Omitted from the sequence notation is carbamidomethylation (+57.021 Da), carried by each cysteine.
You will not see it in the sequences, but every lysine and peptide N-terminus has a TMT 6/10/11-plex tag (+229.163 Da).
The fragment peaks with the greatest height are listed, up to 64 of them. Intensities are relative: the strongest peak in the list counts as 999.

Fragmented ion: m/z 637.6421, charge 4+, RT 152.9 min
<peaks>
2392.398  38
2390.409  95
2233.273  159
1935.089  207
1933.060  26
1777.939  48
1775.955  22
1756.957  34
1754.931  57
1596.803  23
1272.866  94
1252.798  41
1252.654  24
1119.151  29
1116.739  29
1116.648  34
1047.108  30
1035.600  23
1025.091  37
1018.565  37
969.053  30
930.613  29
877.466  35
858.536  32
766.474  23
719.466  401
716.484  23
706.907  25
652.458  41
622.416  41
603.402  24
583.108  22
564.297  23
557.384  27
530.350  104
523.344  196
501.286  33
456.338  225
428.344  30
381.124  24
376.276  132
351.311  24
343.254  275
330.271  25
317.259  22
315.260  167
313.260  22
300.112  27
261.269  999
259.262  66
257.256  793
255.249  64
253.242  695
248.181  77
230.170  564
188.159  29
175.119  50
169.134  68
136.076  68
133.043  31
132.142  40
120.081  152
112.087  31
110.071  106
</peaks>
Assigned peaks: 376.276 y1; 523.344 y2; 622.416 y3; 719.466 y4; 1035.600 y6; 343.254 b1; 456.338 b2; 652.458 b4; 1252.798 b7; 858.536 y5-NH3; 1018.565 y6-NH3; 315.260 a1; 428.344 a2; 112.087 immonium R-NH3; 120.081 immonium F; 133.043 immonium C(cam); 230.170 intact tag
Peptide candidates:
1) LLPVKENFLCRPVFK 99%
Molecular formula: C112[13C]12H202N25[15N]3O26S | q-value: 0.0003 | Neutral mass: 2546.539 Da | Stretches of unproven order: P3-V4, K5-N7, F8-L9, C10-R11

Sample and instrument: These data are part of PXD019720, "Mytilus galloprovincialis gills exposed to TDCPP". Source species: Mytilus galloprovincialis. The sample: run type: fraction series; material: gills; mixed conditions: control, solvent control (acetone) and TDCPP 10 µg/L at 7 and 28 days; extract: high pH reversed-phase peptide fraction; fraction: fraction 8. Proteolysis: trypsin. Spectra from LTQ Orbitrap Elite.